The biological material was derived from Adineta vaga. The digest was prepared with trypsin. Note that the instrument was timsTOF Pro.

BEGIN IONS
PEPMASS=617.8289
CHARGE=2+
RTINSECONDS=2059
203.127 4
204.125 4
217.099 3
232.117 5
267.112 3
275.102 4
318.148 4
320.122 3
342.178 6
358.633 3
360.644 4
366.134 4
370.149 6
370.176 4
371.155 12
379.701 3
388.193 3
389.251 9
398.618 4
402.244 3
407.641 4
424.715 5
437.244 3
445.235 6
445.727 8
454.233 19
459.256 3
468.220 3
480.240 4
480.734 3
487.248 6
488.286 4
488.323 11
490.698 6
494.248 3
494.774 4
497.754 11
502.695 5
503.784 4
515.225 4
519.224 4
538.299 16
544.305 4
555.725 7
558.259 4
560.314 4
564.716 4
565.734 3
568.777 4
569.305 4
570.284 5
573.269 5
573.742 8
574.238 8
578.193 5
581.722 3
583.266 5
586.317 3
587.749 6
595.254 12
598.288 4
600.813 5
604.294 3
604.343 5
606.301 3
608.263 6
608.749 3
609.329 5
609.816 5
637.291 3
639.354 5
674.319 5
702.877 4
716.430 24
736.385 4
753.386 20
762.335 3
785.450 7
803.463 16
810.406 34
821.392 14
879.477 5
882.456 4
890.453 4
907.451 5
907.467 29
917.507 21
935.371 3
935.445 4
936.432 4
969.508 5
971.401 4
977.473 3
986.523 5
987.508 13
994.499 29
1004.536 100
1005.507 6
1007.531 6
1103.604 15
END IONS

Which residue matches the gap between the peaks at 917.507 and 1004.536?
Taking the difference yields 87.029, in agreement with serine (S), residue mass 87.032.

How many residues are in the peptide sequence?
11 amino acid residues.

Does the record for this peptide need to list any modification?
No, there is none to report.

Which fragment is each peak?
389.251 is y3 | 488.323 is y4 | 716.430 is y6 | 803.463 is y7 | 917.507 is y8 | 459.256 is y8++ | 1004.536 is y9 | 1103.604 is y10 | 318.148 is b3 | 519.224 is b5 | 785.450 is y7-H2O | 986.523 is y9-H2O | 987.508 is y9-NH3

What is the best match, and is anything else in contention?
MVSNSVEVITR
Match probability: 99%